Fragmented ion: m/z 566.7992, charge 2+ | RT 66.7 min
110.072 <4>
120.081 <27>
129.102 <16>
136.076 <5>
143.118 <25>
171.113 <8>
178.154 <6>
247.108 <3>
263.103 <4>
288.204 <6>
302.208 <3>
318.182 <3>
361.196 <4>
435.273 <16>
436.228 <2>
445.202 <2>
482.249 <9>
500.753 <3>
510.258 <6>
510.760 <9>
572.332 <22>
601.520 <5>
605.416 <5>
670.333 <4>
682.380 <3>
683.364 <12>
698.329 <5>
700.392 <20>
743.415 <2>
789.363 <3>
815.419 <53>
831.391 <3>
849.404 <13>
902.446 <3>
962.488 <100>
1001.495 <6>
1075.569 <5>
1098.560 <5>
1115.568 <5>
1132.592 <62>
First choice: GLFDQHFRL
Match probability: 99%
Elemental formula: C53H77N15O13
Calculated monoisotopic mass: 1131.5825 Da
Precursor error: +1.2 ppm
Share of listed intensity explained: 77%
Backbone bonds with an ion: 8 of 8
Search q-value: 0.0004
From protein: Nischarin (NISCH, Q9Y2I1)
Protein positions: 1238-1246
Taxon: Homo sapiens
Assignments: 962.488 is y7; 1132.592 is precursor; 815.419 is y6; 120.081 is imm F; 143.118 is a2; 572.332 is y4; 700.392 is y5; 435.273 is y3; 683.364 is y5-NH3; 171.113 is b2; 288.204 is y2; 1001.495 is b8; 698.329 is b6; 1075.569 is y8; 110.072 is imm H; 670.333 is a6; 263.103 is int FD; 318.182 is b3

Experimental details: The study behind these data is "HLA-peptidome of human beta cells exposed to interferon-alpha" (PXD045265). Material from Homo sapiens was analysed. The sample: strain: ECN90 beta-cell line; material: pancreatic beta cells; treatment: interferon-alpha; fraction: even HPLC fractions pool. Enzyme: none (no digestion step). Acquisition instrument: Q Exactive HF.